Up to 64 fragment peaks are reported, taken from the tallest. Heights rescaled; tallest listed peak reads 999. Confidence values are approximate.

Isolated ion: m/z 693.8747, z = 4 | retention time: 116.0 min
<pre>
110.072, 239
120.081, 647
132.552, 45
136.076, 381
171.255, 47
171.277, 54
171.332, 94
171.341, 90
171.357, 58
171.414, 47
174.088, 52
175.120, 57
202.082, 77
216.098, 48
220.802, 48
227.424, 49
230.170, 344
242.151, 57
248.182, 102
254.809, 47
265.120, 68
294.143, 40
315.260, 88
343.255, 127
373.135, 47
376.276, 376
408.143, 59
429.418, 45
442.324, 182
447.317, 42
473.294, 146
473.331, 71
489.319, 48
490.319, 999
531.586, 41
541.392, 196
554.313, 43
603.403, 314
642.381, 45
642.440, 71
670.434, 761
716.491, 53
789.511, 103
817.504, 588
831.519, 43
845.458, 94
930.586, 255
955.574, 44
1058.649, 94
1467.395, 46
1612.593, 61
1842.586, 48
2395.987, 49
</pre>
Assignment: [+229.1629]-IVVEFLQSNSDSTYEDLINK[+229.1629]
Match confidence: 99%
Modified residues: a TMT 6/10/11-plex tag on the N-terminus and a TMT 6/10/11-plex tag on K20; Chemical formula: C118[13C]8H200N26[15N]2O41; Monoisotopic mass: 2771.4635 Da; Precursor error: +2.2 ppm; Bond coverage: 12 of 19; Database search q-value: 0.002; From protein: DNA (cytosine-5)-methyltransferase 1 (DNMT1, P26358); Location: 511-530; Taxon: Homo sapiens; Order not fixed by the main ion series: S8-E15
Fragment annotation:
m/z 376.28: y1
m/z 490.32: y2
m/z 603.40: y3
m/z 716.49: y4
m/z 831.52: y5
m/z 343.26: b1
m/z 442.32: b2
m/z 541.39: b3
m/z 670.43: b4
m/z 817.50: b5
m/z 930.59: b6
m/z 1058.65: b7
m/z 473.29: y2-NH3
m/z 315.26: a1
m/z 642.44: a4
m/z 789.51: a5
m/z 174.09: internal SN-CO
m/z 202.08: internal SN
m/z 216.10: internal QS
m/z 242.15: internal LQ
m/z 265.12: internal TY
m/z 408.14: internal YED
m/z 120.08: Imm-F
m/z 136.08: Imm-Y
m/z 230.17: intact tag

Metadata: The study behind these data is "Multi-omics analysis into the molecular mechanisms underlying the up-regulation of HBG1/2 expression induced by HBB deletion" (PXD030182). Material from Homo sapiens was analysed. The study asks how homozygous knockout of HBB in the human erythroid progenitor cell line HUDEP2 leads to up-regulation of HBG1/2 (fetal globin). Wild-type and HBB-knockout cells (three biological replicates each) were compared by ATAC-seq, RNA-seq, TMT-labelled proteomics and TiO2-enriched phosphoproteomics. Recorded for this sample: strain: HUDEP2; material: cells; mixed conditions: wild type and HBB knockout. Digest: trypsin. Instrument = LTQ Orbitrap; fragmentation = HCD.